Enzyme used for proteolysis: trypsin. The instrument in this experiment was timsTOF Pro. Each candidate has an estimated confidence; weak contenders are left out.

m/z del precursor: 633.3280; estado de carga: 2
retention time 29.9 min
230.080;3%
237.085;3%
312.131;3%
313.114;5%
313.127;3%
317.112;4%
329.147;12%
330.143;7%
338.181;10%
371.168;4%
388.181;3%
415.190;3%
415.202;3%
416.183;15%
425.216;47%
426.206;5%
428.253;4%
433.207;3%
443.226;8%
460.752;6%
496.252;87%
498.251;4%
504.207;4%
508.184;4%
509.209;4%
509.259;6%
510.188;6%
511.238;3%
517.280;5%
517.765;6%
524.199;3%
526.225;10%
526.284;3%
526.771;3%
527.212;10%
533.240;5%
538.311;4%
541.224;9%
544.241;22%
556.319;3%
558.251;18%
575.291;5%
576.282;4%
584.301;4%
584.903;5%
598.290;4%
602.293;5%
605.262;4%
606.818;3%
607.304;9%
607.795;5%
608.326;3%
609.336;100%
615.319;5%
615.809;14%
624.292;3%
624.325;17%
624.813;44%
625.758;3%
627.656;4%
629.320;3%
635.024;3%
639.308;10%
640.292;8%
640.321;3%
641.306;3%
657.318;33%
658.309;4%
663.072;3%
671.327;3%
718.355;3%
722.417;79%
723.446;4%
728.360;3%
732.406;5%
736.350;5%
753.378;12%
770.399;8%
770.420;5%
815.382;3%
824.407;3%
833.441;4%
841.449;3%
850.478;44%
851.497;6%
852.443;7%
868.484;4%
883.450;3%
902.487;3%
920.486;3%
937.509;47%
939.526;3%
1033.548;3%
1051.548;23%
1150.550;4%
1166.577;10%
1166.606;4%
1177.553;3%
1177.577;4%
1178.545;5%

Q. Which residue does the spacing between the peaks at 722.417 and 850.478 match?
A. The separation is 128.061, consistent with glutamine (Q) at residue mass 128.059.

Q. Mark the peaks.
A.
y2 338.181
y3 425.216
y4 496.252
y5 609.336
y6 722.417
y7 850.478
y8 937.509
y9 1051.548
y9^2+ 526.284
y10 1166.577
b3 329.147
b4 416.183
b5 544.241
b6 657.318
b7 770.399
b8 841.449
y7-NH3 833.441
y8-NH3 920.486
y8-NH3^2+ 460.752
y9-H2O 1033.548
y9-H2O^2+ 517.280
y9-NH3^2+ 517.765
y10-NH3^2+ 575.291
b5-H2O 526.225
b5-NH3 527.212
b6-H2O 639.308
b6-NH3 640.292
b7-NH3 753.378
b8-NH3 824.407
a4 388.181
precursor-H2O^2+ 624.325
precursor-NH3^2+ 624.813
internal NSQ-H2O 312.131
internal NSQ 330.143
internal NSQL 443.226

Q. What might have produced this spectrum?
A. {"VDNSQLIASYR": 0.99}